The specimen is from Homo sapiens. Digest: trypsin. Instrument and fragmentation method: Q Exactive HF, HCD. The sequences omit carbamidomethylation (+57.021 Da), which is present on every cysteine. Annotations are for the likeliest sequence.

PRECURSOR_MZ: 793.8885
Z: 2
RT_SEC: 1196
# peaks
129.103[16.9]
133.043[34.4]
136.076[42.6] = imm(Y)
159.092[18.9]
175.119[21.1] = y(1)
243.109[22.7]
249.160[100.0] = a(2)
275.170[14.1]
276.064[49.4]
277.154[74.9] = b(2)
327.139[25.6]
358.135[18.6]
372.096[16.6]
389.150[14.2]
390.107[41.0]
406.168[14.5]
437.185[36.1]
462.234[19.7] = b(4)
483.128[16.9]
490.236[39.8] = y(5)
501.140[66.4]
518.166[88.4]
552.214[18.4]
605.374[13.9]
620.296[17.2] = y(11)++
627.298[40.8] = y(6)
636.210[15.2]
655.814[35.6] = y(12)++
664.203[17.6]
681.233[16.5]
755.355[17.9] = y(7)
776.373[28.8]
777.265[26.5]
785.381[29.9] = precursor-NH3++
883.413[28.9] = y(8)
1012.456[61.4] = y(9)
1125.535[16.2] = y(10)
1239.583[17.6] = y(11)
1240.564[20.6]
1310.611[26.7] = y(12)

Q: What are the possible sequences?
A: YLANIEQQHGNSGR, almost certain, 99%

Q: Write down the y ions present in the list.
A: y1, y5, y6, y7, y8, y9, y10, y11 and y12.